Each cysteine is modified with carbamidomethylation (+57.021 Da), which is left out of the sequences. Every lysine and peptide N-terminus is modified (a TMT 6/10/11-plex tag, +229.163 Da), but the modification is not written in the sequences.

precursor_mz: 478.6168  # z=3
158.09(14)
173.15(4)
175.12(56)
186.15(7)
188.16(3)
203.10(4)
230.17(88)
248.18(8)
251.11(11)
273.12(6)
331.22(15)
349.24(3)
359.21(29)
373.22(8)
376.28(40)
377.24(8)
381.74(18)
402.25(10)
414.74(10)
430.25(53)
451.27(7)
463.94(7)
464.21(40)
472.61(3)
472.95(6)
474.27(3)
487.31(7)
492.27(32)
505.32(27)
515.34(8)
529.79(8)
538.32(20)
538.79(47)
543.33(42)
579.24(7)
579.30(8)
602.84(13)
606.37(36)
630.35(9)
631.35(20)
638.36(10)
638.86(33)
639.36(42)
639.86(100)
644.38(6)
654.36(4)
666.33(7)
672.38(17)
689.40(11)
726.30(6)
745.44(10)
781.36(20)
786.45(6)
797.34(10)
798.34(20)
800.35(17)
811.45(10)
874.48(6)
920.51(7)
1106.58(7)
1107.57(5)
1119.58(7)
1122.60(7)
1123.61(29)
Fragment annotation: 230.17 whole tag | 331.22 a1 | 359.21 b1 | 373.22 y4-NH3++ | 376.28 y1 | 381.74 y4++ | 402.25 a2 | 414.74 b5++ | 430.25 b2 | 472.61 prec-H2O+++ | 487.31 y2-H2O | 505.32 y2 | 515.34 a3 | 529.79 b7++ | 538.32 y7++ | 543.33 b3 | 606.37 y3 | 644.38 a4 | 654.36 b4-H2O | 672.38 b4 | 745.44 y4-NH3 | 811.45 b5-NH3 | 874.48 y5-NH3
Best match: EALERTEK [99%]
Modifications: only the fixed ones
Formula: C56[13C]8H110N14[15N]2O20
Monoisotopic mass: 1432.8291 Da
Error: -0.4 ppm
Explained intensity: 41%
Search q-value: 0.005
Source protein: Alpha-actinin-1 (ACTN1, P12814)
Residues: 495-502
Organism: Homo sapiens
Measured neutral mass: 1432.829 Da

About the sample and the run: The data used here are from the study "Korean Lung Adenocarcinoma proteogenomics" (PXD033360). Sample source (organism): Homo sapiens. Conditions of this sample: material: lung tissue; clinical group: never-smoker lung adenocarcinoma without EGFR or ALK alteration; extract: tryptic peptides, high-pH reversed-phase fraction, global proteome; fraction: 1. The digesting enzyme was trypsin. Spectra were recorded on Q Exactive using HCD fragmentation.